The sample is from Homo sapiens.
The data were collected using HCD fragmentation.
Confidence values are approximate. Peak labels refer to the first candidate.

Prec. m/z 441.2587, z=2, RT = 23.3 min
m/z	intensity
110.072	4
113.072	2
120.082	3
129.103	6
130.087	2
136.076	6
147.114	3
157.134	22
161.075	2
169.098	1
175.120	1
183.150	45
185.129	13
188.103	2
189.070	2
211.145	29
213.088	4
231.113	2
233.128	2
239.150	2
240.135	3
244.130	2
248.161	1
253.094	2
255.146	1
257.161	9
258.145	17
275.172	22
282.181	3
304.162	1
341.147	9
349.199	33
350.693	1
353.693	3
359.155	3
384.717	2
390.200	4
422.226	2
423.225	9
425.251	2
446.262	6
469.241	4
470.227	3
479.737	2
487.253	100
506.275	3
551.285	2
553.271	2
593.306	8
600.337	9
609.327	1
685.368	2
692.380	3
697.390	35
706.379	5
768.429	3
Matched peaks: y1 = 147.114, y2 = 275.172, y3 = 390.200, y4 = 487.253, y4^2 = 244.130, y5 = 600.337, y6 = 697.390, y6^2 = 349.199, y7 = 768.429, y7^2 = 384.717, b2 = 185.129, b3 = 282.181, y1-H2O = 129.103, y1-NH3 = 130.087, y2-H2O = 257.161, y2-NH3 = 258.145, y4-H2O = 469.241, y4-NH3 = 470.227, a2 = 157.134, internal AP = 169.098, internal PL-CO = 183.150, internal PL = 211.145, internal PD = 213.088, internal PDQ = 341.147, internal PLPD = 423.225, internal PLPDQ = 551.285
Top candidate: LAPLPDQK
Confidence: firm
Modifications: none
Mass error: +1.2 ppm
Intensity explained: 83%
Protein: Ankyrin repeat domain-containing protein 55 (ANKRD55, Q3KP44)
Measured neutral mass: 880.503 Da
Residues the ladder does not order: none